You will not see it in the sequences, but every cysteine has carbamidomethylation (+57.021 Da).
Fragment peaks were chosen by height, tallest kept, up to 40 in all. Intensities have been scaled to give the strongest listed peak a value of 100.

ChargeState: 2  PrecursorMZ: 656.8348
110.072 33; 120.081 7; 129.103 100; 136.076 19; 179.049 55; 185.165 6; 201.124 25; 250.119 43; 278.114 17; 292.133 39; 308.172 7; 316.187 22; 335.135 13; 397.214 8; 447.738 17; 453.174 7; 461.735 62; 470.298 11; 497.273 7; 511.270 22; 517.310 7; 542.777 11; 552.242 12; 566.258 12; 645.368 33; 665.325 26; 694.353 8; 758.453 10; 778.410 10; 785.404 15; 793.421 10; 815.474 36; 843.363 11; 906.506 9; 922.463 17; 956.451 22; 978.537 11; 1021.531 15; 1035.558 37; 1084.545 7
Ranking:
- DLKLEDAHVIC	0.99
Formula: C56H93N15O19S
Monoisotopic mass: 1311.6493 Da
Specificity: one end was not made by the enzyme
Order not fixed by the main ion series: D1-L2, E5-A7
Marked peaks: 461.735 (b8²⁺), 179.049 (y1), 292.133 (y2), 110.072 (imm. H), 201.124 (a2), 956.451 (y8), 511.270 (b9²⁺), 922.463 (b8), 1021.531 (b9), 785.404 (b7), 542.777 (y9²⁺), 470.298 (b4), 843.363 (y7), 308.172 (internal-AHV), 453.174 (internal-EDAH), 1084.545 (y9)

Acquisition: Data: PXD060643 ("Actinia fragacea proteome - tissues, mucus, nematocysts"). Biological source: Actinia fragacea. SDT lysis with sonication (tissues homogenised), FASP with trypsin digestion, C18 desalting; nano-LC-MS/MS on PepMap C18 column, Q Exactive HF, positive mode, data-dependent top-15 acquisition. Sample conditions: extract: SDT buffer protein extract, trypsin digest. Proteolytic enzyme: trypsin. Setup: Q Exactive HF, HCD.